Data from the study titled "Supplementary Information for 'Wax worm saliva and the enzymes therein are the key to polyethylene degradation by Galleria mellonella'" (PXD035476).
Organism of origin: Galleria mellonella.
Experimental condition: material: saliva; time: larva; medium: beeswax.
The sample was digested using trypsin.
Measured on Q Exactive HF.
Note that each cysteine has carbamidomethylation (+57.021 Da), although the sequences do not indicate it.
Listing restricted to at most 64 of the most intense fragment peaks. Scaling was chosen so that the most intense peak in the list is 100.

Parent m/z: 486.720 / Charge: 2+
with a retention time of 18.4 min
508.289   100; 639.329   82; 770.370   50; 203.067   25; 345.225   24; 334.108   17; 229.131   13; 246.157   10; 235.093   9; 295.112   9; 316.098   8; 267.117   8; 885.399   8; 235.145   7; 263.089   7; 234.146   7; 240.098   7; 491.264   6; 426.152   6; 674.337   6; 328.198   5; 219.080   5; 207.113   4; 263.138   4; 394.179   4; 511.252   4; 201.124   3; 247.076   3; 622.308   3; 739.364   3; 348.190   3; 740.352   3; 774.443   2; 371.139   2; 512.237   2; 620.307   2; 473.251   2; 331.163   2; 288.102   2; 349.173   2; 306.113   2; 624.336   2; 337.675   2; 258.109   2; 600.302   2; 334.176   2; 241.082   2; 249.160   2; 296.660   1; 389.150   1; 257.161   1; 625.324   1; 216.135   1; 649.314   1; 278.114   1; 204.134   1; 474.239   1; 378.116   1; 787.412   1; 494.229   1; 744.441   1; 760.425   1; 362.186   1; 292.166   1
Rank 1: SDMMYVAR
Assignment confidence: near certain
Mods: none
Calculated mass: 971.4205 Da
Share of listed intensity explained: 83%
Cleavages seen: 6 of 7
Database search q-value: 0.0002
Protein match: Basic juvenile hormone-suppressible protein 1 (LOC113509921, A0A6J1WF64)
Location: 502-509
Order taken from the database: A7-R8
Labelled peaks: 203.067 = b2, 219.080 = int. DM-CO, 229.131 = y2-NH3, 235.093 = int. MM-CO, 235.145 = int. YV-CO, 246.157 = y2, 247.076 = int. DM, 263.089 = int. MM, 263.138 = int. YV, 267.117 = int. MY-CO, 295.112 = int. MY, 306.113 = a3, 316.098 = b3-H2O, 328.198 = y3-NH3, 334.108 = b3, 334.176 = int. YVA, 345.225 = y3, 378.116 = int. DMM, 394.179 = int. MYV, 426.152 = int. MMY, 491.264 = y4-NH3, 508.289 = y4, 622.308 = y5-NH3, 639.329 = y5, 770.370 = y6, 885.399 = y7